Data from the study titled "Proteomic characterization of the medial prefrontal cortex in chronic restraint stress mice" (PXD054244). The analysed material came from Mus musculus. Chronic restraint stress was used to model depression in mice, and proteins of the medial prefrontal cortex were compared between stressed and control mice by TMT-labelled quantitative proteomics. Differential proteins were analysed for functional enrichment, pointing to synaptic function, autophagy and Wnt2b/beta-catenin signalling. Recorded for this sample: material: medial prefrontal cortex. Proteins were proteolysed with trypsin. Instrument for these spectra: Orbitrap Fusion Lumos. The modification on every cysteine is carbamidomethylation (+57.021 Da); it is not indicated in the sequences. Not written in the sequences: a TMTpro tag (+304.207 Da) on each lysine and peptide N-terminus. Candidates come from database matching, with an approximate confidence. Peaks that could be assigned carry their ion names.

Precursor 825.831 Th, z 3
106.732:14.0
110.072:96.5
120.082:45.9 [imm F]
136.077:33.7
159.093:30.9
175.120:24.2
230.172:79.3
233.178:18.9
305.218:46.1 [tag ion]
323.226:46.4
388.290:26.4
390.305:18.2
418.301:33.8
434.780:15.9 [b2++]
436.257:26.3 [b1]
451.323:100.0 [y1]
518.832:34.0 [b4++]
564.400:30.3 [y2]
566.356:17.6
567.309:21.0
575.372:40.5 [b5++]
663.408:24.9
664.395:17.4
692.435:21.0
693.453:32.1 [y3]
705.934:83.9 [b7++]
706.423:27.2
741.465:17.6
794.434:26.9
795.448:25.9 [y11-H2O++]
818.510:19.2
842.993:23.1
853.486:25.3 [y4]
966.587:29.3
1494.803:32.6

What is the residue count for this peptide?
13 residues in total.

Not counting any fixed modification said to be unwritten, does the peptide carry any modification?
Modifications to report: none.

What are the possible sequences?
1) MKPALFNVLCEIK | 0.99

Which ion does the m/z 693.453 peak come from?
What appears at m/z 693.453 is y3, namely the last 3 residues (EIK), charge 1+.